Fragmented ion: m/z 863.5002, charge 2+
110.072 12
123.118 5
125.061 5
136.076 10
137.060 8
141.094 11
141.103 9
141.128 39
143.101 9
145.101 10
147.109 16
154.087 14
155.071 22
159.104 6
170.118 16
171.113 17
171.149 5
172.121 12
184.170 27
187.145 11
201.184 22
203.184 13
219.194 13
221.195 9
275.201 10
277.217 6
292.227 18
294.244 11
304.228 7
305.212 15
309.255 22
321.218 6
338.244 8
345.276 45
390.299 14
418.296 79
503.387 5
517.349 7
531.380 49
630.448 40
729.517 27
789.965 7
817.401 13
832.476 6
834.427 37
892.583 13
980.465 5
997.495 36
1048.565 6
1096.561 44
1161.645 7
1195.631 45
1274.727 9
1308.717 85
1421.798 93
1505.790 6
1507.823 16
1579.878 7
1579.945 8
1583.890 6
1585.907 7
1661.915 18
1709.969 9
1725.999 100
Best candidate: [+304.2054]-LLVVYPWTQRF (confident)
PTMs: an iTRAQ 8-plex tag on the N-terminus
Elemental formula: C78[13C]7H128N19[15N]O18
Calculated mass: 1724.9921 Da
Backbone bonds with an ion: 5 of 10
Observed mass: 1724.986 Da
Specificity: one end was not made by the enzyme
Order taken from the database: P6-F11
Ion assignments: 136.076 (imm(Y)), 305.212 (whole tag), 390.299 (a1), 418.296 (b1), 503.387 (a2), 531.380 (b2), 630.448 (b3), 729.517 (b4), 817.401 (y6-17), 834.427 (y6), 892.583 (b5), 980.465 (y7-17), 997.495 (y7), 1096.561 (y8), 1195.631 (y9), 1308.717 (y10), 1725.999 (precursor)

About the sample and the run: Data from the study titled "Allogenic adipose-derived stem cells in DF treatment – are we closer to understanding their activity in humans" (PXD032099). Organism: Homo sapiens. Conditions of this sample: material: wound scraping; clinical group: neuropathic diabetic foot ulcer. Peptides were produced with trypsin as the protease. Mass spectrometer: Q Exactive. Fragment m/z values are singly charged equivalents where a charge could be assigned, and as recorded otherwise.